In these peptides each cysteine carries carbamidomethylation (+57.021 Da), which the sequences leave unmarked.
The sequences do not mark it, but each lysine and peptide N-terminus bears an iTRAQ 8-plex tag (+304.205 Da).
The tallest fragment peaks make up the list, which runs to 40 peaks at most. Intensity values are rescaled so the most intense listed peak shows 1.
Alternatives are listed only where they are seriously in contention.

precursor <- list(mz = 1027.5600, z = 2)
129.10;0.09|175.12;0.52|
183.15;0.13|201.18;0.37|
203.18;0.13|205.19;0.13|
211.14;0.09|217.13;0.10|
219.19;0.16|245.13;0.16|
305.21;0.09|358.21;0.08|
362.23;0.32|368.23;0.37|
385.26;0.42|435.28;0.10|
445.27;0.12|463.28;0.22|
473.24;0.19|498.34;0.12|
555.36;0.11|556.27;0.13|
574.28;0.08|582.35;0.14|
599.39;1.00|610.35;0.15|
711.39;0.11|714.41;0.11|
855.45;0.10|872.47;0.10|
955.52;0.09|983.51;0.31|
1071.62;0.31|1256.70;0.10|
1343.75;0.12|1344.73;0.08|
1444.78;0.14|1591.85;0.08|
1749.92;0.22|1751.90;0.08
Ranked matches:
* GTFTSGQPFLDTIPLR - 99%
PTMs: only the fixed ones
Theoretical neutral mass: 2053.1151 Da
Matched intensity: 80%
Measured neutral mass: 2053.105 Da
Order not shown by the fragments: P8-L10, P14-L15
Assigned peaks: 599.39 -> y5 | 175.12 -> y1 | 385.26 -> y3 | 368.23 -> y3-NH3 | 362.23 -> b1 | 1071.62 -> y9 | 983.51 -> b7 | 1749.92 -> b14-NH3 | 463.28 -> b2 | 473.24 -> internal PFLD | 245.13 -> internal PF | 610.35 -> b3 | 582.35 -> a3 | 1444.78 -> y13 | 183.15 -> internal IP-CO | 498.34 -> y4 | 445.27 -> b2-H2O | 1343.75 -> y12 | 714.41 -> y6 | 711.39 -> b4 | 1256.70 -> y11 | 217.13 -> internal PF-CO | 855.45 -> b6 | 435.28 -> a2 | 955.52 -> a7 | 211.14 -> internal IP | 1591.85 -> y14 | 358.21 -> internal PFL | 574.28 -> internal PFLDT

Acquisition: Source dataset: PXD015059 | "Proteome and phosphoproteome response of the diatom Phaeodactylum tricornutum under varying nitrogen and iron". Source organism: Phaeodactylum tricornutum. The sample: material: cells. The digestion used trypsin. Acquisition instrument: LTQ Orbitrap Velos.